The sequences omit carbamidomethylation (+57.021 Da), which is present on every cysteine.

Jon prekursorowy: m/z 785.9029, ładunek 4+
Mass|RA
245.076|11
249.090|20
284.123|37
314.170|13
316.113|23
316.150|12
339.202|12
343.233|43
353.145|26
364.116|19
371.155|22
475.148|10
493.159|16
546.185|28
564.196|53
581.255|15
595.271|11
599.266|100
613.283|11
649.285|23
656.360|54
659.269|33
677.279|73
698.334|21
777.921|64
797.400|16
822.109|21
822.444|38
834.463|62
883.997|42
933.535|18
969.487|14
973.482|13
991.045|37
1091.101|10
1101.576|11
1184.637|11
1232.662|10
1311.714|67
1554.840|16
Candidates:
1. TM[Oxidation]DEAIPGESLDVVIGSVPLKDEEKEPVK 0.99
Modified residues: oxidation on M2; Calculated monoisotopic mass: 3139.5846 Da; Share of listed intensity explained: 90%; Protein: M18 family aminopeptidase (lap, B5Y7J5); Observed mass: 3139.582 Da; Residues whose order the peaks leave open: T1-M2, P7-E9, S10-L11, G16-V18, P19-L20, D22-E26, P27-K29
Assignments: 245.076 = internal-DE, 249.090 = b2, 284.123 = internal-PGE, 314.170 = internal-EAI, 316.113 = internal-DEA, 316.150 = internal-SLD, 339.202 = internal-AIPG, 343.233 = y3, 364.116 = b3, 371.155 = internal-PGES, 475.148 = b4-H2O, 493.159 = b4, 546.185 = b5-H2O, 564.196 = b5, 599.266 = internal-PGESLD, 613.283 = b6-CH4SO, 649.285 = a6, 656.360 = y11++, 659.269 = b6-H2O, 677.279 = b6, 777.921 = y14++, 822.109 = y23+++, 822.444 = y23+++ iso1, 834.463 = y15++, 883.997 = y16++, 933.535 = y17++, 973.482 = y8, 991.045 = y18++, 1091.101 = y20++, 1101.576 = y9, 1232.662 = y23++, 1311.714 = y11, 1554.840 = y14

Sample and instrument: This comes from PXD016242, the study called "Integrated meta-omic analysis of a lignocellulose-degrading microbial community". Sample conditions: organism: SEM1b microbial consortium (Ruminiclostridium thermocellum, Coprothermobacter proteolyticus, Methanothermobacter thermautotrophicus and others); material: cells from culture; medium: spruce cellulose medium; time: 18 h. Digested with trypsin. Acquisition details: instrument Q Exactive, fragmentation HCD.